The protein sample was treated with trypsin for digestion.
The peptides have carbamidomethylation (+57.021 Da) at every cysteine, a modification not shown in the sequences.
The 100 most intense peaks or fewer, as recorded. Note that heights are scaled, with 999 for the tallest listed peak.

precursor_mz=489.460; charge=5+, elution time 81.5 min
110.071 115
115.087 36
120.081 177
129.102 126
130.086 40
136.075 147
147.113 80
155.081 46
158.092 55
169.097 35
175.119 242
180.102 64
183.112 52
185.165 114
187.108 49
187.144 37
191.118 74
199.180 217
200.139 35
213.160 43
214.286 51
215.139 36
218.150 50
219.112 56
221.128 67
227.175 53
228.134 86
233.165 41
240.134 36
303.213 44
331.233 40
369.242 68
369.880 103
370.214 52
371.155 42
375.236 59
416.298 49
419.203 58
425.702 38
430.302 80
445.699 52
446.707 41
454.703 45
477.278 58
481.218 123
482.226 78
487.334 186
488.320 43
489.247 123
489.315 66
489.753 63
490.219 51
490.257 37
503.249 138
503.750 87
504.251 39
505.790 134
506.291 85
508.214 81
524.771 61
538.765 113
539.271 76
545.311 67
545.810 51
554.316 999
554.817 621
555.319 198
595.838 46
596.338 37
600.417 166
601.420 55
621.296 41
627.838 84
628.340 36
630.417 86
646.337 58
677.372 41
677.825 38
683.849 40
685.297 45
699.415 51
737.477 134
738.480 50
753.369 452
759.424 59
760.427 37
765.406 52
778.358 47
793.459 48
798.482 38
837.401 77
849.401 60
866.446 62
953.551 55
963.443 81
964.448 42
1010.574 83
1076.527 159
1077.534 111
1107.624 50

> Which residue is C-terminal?
Arginine, symbol R.

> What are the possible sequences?
- INAVAHACPAALM[Oxidation]PGSEHLALKR [confident]

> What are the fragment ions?
175.119: y_1, 303.213: y_2, 416.298: y_3, 487.334: y_4, 600.417: y_5, 737.477: y_6, 369.242: y_6^2, 953.551: y_8, 477.278: y_8^2, 1010.574: y_9, 505.790: y_9^2, 1107.624: y_10, 554.316: y_10^2, 369.880: y_10^3, 627.838: y_11^2, 228.134: b_2, 677.372: b_7, 837.401: b_8, 419.203: b_8^2, 503.249: b_10^2, 1076.527: b_11, 538.765: b_11^2, 158.092: y_1-NH3, 545.311: y_10-H2O^2, 595.838: y_11-CH4SO^2, 200.139: a_2, 155.081: int. PG, 169.097: int. PA, 240.134: int. PAA, 371.155: int. PGSE, 508.214: int. PGSEH, 621.296: int. PGSEHL, 110.071: immonium H, 370.214: y_10^3 M+1, 503.750: b_10^2 M+1, 504.251: b_10^2 M+2, 506.291: y_9^2 M+1, 539.271: b_11^2 M+1, 545.810: y_10-H2O^2 M+1, 554.817: y_10^2 M+1, 555.319: y_10^2 M+2, 596.338: y_11-CH4SO^2 M+1, 601.420: y_5 M+1, 628.340: y_11^2 M+1, 738.480: y_6 M+1, 1077.534: b_11 M+1

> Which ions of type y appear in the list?
y1, y2, y3, y4, y5, y6, y8, y9, y10 and y11.